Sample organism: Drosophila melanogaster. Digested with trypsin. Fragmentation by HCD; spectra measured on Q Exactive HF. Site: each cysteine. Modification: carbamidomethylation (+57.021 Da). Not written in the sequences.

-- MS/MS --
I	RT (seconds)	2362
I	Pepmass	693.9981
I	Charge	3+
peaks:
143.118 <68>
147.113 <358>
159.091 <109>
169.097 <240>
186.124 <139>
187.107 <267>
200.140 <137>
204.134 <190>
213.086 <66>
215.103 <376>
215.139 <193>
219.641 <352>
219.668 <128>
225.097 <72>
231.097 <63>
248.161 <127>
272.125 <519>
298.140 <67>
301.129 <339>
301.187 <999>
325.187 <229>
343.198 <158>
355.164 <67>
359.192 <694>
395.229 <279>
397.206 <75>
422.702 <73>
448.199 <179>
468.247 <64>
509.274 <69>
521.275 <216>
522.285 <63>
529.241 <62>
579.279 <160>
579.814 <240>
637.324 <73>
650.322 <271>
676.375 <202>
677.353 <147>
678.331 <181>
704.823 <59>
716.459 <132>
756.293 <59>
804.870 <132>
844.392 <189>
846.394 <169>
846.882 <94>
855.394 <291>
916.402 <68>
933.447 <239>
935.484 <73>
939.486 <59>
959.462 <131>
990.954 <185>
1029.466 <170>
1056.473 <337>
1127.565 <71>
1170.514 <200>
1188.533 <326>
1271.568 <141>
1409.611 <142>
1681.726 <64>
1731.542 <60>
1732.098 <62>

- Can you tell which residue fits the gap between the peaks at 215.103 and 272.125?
  It works out to 57.022, which fits glycine (G) (residue mass 57.021).

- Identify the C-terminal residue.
  Lysine, K.

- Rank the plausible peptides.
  {"VDGVTLSHTNPDGHEGYPGK": 0.99}

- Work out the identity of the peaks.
  y1 147.113 | y2-H2O 186.124 | a2 187.107 | y2 204.134 | int PD 213.086 | b2 215.103 | int TL 215.139 | int SH 225.097 | b3 272.125 | y3 301.187 | y8^2+ 422.702 | y5 521.275 | y6 650.322 | y13^2+ 704.823 | y15^2+ 804.870 | y8 844.392 | y16-H2O^2+ 846.394 | y16-NH3^2+ 846.882 | y16^2+ 855.394 | y18^2+ 933.447 | y19^2+ 990.954 | y10 1056.473 | y11 1170.514 | y12 1271.568

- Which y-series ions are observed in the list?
  y1, y2, y3, y5, y6, y8, y10, y11, y12, y13, y15, y16, y18 and y19.

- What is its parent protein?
  Galactose mutarotase (CG10467-RA, C5WLR2), residues 139 to 158; number of other genes with the same peptide: 1.